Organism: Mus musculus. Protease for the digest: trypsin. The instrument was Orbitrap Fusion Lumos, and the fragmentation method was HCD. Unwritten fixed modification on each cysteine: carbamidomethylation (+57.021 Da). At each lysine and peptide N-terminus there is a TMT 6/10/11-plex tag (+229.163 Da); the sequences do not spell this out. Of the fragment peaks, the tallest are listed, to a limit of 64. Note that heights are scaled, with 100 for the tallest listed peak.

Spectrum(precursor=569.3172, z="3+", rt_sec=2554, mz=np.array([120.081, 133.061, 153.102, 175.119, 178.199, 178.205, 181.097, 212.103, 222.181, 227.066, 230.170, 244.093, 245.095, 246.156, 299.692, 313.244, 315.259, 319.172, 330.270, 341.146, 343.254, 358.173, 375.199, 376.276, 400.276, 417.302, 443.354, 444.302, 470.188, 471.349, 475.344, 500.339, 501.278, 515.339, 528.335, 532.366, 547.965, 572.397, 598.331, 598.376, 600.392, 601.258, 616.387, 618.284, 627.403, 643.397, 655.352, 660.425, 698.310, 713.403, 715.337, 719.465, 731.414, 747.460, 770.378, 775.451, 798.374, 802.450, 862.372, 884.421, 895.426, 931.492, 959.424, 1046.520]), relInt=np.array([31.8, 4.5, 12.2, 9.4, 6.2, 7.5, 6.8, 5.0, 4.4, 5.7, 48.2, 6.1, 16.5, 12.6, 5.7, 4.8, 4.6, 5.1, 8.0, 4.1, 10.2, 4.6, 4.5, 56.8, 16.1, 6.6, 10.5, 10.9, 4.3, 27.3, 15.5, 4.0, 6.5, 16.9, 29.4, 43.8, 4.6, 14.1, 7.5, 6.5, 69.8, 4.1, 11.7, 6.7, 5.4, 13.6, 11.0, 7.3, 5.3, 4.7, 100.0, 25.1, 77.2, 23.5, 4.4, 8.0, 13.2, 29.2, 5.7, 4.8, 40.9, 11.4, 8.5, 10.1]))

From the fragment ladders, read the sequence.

The precursor sits at m/z 569.3172 with charge 3+, so the neutral mass is 1704.930 Da.

y series (read from the C-terminus; start 19.018, water plus a proton):
y1 376.276: +357.258 = K(+229.16)
y2 475.344: +99.068 = V
y3 532.366: +57.022 = G
y4 660.425: +128.059 = Q
y5 775.451: +115.026 = D
The last y ion falls 930.49 short of MH+, which corresponds to an unresolved gap

b ions, from the N-terminus, starting at a proton (1.007):
b1 343.254: +342.247 = L/I with the terminal +229.16
b2 444.302: +101.048 = T
b3 515.339: +71.037 = A
b4 616.387: +101.048 = T
b5 731.414: +115.027 = D
b6 802.450: +71.036 = A
b7 931.492: +129.042 = E
b8 1046.520: +115.028 = D

The matching sequence is ITATDAEDQGVK, which has a calculated mass of 1704.930 Da. Telling L from I takes more than these masses.

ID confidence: near certain
Fragment annotation:
731.414	b5+
376.276	y1+
230.170	cleaved tag
532.366	y3+
802.450	b6+
515.339	b3+
475.344	y2+
643.397	y4-NH3+
616.387	b4+
931.492	b7+
444.302	b2+
343.254	b1+
1046.520	b8+
775.451	y5+
660.425	y4+
598.376	b4-H2O+
713.403	b5-H2O+
315.259	a1+